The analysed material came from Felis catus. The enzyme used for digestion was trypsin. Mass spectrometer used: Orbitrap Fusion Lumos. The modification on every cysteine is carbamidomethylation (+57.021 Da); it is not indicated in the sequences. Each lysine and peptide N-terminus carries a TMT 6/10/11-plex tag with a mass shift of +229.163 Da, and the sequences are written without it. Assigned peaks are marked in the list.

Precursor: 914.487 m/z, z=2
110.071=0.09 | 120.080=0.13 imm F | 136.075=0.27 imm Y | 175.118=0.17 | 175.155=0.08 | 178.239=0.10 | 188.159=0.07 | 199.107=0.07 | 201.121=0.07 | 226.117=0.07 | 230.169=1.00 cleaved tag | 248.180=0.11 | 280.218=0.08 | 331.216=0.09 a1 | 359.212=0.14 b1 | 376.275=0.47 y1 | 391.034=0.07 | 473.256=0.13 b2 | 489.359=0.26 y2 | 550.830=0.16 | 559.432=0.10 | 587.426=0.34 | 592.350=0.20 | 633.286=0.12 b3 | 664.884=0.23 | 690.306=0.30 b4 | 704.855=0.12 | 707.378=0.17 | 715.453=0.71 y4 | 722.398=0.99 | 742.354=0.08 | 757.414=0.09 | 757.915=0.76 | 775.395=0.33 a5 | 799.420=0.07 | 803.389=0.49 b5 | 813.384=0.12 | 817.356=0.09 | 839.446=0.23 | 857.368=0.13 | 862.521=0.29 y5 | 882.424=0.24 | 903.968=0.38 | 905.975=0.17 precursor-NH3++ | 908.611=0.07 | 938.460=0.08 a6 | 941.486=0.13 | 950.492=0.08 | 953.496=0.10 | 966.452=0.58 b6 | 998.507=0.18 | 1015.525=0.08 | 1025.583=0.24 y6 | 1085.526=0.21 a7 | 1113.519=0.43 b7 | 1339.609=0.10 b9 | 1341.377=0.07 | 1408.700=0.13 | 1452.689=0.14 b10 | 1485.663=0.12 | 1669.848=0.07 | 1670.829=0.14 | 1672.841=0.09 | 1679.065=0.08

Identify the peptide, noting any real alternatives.
ENCGIYFPEIK
Assignment confidence: 99%

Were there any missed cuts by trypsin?
None present.

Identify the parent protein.
5'-nucleotidase domain containing 1 (NT5DC1, A0ABI7XHP1), residues 177 to 187.

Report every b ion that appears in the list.
b1, b2, b3, b4, b5, b6, b7, b9 and b10.

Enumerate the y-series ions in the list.
y1, y2, y4, y5 and y6.